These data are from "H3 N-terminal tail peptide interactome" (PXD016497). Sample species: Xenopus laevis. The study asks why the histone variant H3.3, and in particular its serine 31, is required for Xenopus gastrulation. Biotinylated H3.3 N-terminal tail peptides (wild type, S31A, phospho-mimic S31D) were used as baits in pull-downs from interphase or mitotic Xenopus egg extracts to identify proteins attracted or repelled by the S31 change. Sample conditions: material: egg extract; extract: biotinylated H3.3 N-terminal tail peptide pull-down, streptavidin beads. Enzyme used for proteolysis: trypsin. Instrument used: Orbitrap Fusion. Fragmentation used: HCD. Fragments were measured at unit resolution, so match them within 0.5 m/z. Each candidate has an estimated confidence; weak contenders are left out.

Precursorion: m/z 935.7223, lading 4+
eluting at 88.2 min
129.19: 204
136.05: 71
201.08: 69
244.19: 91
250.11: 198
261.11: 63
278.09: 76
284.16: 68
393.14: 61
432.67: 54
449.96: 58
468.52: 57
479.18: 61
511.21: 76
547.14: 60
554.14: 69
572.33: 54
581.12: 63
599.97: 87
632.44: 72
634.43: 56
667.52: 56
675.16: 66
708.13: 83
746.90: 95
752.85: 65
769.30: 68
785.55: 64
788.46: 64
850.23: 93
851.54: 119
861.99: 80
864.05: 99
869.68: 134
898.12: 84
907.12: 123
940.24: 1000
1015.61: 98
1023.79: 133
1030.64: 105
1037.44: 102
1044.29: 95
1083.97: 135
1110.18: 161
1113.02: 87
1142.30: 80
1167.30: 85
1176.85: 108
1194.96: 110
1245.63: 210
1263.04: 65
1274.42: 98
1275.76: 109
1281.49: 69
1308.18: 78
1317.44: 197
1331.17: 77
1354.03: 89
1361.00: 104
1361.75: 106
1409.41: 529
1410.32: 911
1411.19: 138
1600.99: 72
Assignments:
ion	m/z
y23(2+)	1361.00
y24(2+) +P	1409.41
b2 +NY	278.09
b3 +D	393.14
b13	1281.49
b30(3+)	1113.02
b2-NH3	261.11
a2	250.11
y22(2+) or b24(2+)	1317.44
Imm-Y	136.05
Match: NYDGESSAVPSSSQIEILELRDLEKEYVLAQTR [0.90]
Modified residues: none | Molecular formula: C161H259N43O59 | Calculated monoisotopic mass: 3738.8588 Da | Error: +0.3 ppm | Intensity explained: 18% | Cleavages seen: 6 of 32 | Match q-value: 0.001 | Organism: Xenopus laevis